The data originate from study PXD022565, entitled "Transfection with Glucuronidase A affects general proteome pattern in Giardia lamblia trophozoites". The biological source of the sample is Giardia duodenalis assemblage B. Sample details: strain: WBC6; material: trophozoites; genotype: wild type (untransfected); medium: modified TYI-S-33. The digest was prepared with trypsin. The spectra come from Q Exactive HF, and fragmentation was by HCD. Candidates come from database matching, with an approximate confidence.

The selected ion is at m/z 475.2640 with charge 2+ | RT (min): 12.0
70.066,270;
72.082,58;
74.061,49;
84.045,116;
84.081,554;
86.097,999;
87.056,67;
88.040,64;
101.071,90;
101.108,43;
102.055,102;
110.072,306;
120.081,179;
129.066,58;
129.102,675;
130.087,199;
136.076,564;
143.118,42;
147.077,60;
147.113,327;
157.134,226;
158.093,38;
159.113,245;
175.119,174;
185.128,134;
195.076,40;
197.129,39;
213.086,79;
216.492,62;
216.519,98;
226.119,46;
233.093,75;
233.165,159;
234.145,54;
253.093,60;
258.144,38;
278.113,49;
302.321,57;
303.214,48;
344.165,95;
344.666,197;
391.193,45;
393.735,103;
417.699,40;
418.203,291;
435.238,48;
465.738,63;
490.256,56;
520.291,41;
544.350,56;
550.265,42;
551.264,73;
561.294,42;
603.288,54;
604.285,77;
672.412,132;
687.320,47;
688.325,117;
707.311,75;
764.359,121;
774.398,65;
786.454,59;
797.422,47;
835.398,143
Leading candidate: YNQQLRK
Posterior probability: 99%
PTMs: none; Molecular formula: C41H68N14O12; Precursor mass error: -0.7 ppm; Cleavages seen: 5 of 6; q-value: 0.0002; From protein: GTA-1/SAM domain protein (QR46_0135, A0A132P0J8); Residues: 35-41; Taxon: Giardia duodenalis; Neutral mass: 948.513 Da
Marked peaks:
70.066,270 "n/a";
72.082,58 "n/a";
74.061,49 "n/a";
84.045,116 "Imm-Q-17";
84.081,554 "Imm-K-17";
86.097,999 "Imm-L/I";
87.056,67 "Imm-N";
88.040,64 "n/a";
101.071,90 "Imm-Q";
101.108,43 "Imm-K";
102.055,102 "n/a";
110.072,306 "n/a";
120.081,179 "n/a";
129.066,58 "n/a";
129.102,675 "y1-18";
130.087,199 "y1-17";
136.076,564 "Imm-Y";
143.118,42 "n/a";
147.077,60 "n/a";
147.113,327 "y1";
157.134,226 "n/a";
158.093,38 "n/a";
159.113,245 "n/a";
175.119,174 "n/a";
185.128,134 "n/a";
195.076,40 "n/a";
197.129,39 "n/a";
213.086,79 "n/a";
216.492,62 "n/a";
216.519,98 "n/a";
226.119,46 "n/a";
233.093,75 "n/a";
233.165,159 "n/a";
234.145,54 "n/a";
253.093,60 "n/a";
258.144,38 "n/a";
278.113,49 "b2";
302.321,57 "n/a";
303.214,48 "y2";
344.165,95 "n/a";
344.666,197 "n/a";
391.193,45 "n/a";
393.735,103 "y6^2+";
417.699,40 "n/a";
418.203,291 "n/a";
435.238,48 "n/a";
465.738,63 "n/a";
490.256,56 "n/a";
520.291,41 "n/a";
544.350,56 "y4";
550.265,42 "n/a";
551.264,73 "n/a";
561.294,42 "n/a";
603.288,54 "n/a";
604.285,77 "n/a";
672.412,132 "y5";
687.320,47 "n/a";
688.325,117 "n/a";
707.311,75 "n/a";
764.359,121 "n/a";
774.398,65 "n/a";
786.454,59 "y6";
797.422,47 "n/a";
835.398,143 "n/a"